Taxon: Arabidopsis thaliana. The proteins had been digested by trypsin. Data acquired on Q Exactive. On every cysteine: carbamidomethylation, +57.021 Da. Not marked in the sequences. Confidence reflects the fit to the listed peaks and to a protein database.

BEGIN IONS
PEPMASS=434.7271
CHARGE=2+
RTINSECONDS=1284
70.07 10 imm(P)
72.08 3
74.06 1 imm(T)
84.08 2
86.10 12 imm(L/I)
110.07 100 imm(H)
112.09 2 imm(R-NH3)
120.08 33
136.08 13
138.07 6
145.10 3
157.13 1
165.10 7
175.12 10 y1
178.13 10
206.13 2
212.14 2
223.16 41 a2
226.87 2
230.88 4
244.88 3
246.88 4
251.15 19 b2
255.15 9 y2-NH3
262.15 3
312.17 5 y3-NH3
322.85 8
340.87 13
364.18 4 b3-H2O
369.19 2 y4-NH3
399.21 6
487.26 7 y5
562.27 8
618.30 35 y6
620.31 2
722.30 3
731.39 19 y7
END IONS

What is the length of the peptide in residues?
It contains 8 residues.

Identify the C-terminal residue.
R = arginine.

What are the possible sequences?
1. HLMTGGPR	99%